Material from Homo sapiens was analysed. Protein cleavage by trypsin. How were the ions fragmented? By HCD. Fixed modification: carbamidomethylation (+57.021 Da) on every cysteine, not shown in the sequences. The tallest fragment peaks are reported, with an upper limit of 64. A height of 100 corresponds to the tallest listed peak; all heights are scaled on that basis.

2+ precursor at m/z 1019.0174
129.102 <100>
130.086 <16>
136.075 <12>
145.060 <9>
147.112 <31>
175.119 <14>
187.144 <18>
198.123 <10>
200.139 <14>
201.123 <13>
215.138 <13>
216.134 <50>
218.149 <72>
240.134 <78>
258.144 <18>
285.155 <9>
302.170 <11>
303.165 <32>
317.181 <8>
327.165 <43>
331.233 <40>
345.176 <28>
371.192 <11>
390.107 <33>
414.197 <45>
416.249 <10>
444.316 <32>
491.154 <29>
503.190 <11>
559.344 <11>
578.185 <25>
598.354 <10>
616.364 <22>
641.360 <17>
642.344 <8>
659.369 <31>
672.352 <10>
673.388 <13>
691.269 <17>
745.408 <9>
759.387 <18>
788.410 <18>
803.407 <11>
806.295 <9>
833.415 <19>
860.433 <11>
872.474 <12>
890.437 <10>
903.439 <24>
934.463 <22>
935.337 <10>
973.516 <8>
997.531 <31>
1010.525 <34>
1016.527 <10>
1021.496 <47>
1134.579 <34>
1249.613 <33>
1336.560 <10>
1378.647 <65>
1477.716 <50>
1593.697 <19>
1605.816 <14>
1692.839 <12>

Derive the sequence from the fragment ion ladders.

Precursor: m/z 1019.0174; charge: 2+; neutral mass: 2036.020 Da.

The y series is read from the C-terminus and starts from water plus a proton (19.018):
y1 147.112: +128.094 = K
y2 218.149: +71.037 = A
y3 331.233: +113.084 = L/I
y4 444.316: +113.083 = L/I
y5 559.344: +115.028 = D
y6 673.388: +114.044 = N
y7 833.415: +160.027 = C(+57.02)
y8 934.463: +101.048 = T
y9 1021.496: +87.033 = S
y10 1134.579: +113.083 = L/I
y11 1249.613: +115.034 = D
y12 1378.647: +129.034 = E
y13 1477.716: +99.069 = V
y14 1605.816: +128.100 = K
y15 1692.839: +87.023 = S
What remains between the final y ion and the whole peptide (MH+)? 344.19 = an unassigned stretch

We read the b series from the N-terminus, starting from a proton (1.007):
b ion 145.060: +144.053 = a mass that would fit G + S
b ion 258.144: +113.084 = L/I
b ion 345.176: +87.032 = S
b ion 659.369: +314.193 = a mass that would fit K + W
b ion 788.410: +129.041 = E
b ion 903.439: +115.029 = D
b ion 1016.527: +113.088 = L/I
b ion 1593.697: +577.170 = an unassigned stretch

Combined: (144.053 Da)LSSKVEDLSTCNDLLAK. These steps give only the mass of each gap. Any L could be I.

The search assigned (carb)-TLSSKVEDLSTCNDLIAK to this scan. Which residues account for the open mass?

The gap of 144.053 is (carb)-T, calculated 144.053.
The peptide's calculated mass is 2036.010 Da.

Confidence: 99%
Annotation: 147.112 -> y1, 218.149 -> y2, 331.233 -> y3, 444.316 -> y4, 559.344 -> y5, 673.388 -> y6, 833.415 -> y7, 934.463 -> y8, 1021.496 -> y9, 1134.579 -> y10, 1249.613 -> y11, 1378.647 -> y12, 1477.716 -> y13, 1605.816 -> y14, 803.407 -> y14^2, 1692.839 -> y15, 890.437 -> y16^2, 145.060 -> b1, 258.144 -> b2, 345.176 -> b3, 659.369 -> b6, 788.410 -> b7, 903.439 -> b8, 1016.527 -> b9, 1593.697 -> b14, 129.102 -> y1-18, 130.086 -> y1-17, 200.139 -> y2-18, 201.123 -> y2-17, 240.134 -> b2-18, 327.165 -> b3-18, 414.197 -> b4-18, 641.360 -> b6-18, 642.344 -> b6-17, 317.181 -> a3, 198.123 -> int. SK-18, 216.134 -> int. SK, 285.155 -> int. SSK-18, 302.170 -> int. LST, 303.165 -> int. SSK, 390.107 -> int. CND, 416.249 -> int. LSSK, 491.154 -> int. TCND, 503.190 -> int. CNDL